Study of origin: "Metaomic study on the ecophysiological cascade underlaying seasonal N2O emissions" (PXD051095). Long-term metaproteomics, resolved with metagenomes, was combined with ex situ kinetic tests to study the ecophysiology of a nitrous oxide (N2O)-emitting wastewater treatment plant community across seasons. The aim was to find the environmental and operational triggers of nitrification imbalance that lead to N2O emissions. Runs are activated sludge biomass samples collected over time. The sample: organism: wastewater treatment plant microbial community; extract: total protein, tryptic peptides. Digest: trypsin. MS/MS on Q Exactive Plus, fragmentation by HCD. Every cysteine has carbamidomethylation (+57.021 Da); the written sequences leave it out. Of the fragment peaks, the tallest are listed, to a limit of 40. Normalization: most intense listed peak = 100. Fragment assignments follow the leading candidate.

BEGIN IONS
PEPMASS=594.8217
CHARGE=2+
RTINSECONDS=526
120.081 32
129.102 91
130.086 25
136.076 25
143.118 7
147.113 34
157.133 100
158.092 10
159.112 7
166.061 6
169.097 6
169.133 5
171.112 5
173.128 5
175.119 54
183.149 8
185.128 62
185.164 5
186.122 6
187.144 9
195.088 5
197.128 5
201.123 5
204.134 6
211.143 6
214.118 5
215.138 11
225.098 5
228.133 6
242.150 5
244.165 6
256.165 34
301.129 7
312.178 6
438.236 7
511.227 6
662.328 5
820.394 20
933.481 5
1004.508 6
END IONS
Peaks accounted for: y1 = 147.113 | y4 = 438.236 | y6 = 662.328 | y8 = 820.394 | y9 = 933.481 | y10 = 1004.508 | b2 = 185.128 | b3 = 256.165 | y1-H2O = 129.102 | y1-NH3 = 130.086 | a2 = 157.133 | internal IG-CO = 143.118 | internal IG = 171.112 | internal HG = 195.088 | internal SH = 225.098 | internal AIG = 242.150 | imm Y = 136.076
Ranking: {"AIAIGTSHGAYK": "confident"}
Modifications: none | Elemental formula: C53H85N15O16 | Mass error: -0.9 ppm | Intensity explained: 66% | Backbone bonds with an ion: 6 of 11 | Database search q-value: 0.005 | Stretches of unproven order: A1-I2, G5-T6, S7-H8, G9-Y11